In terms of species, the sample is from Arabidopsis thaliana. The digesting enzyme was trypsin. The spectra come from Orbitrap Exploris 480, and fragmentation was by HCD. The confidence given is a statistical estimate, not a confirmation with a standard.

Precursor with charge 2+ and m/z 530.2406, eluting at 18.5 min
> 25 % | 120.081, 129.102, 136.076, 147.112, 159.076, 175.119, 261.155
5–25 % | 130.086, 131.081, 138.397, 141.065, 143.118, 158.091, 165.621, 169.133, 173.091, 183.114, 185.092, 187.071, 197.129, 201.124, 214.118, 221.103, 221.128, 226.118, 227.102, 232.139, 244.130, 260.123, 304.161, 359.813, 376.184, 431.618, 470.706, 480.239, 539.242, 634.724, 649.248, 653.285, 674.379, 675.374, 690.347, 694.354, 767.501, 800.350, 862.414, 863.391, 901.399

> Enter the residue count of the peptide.
9 residues long.

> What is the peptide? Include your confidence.
TGTFNYDNK
Probability: 99%
Other candidates: none

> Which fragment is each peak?
147.11  y1+
261.16  y2+
376.18  y3+
539.24  y4+
653.29  y5+
800.35  y6+
901.40  y7+
159.08  b2+
260.12  b3+
129.10  y1-H2O+
130.09  y1-NH3+
244.13  y2-NH3+
470.71  y8-H2O++
141.07  b2-H2O+
131.08  a2+
120.08  imm(F)
136.08  imm(Y)

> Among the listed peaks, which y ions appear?
y1, y2, y3, y4, y5, y6 and y7.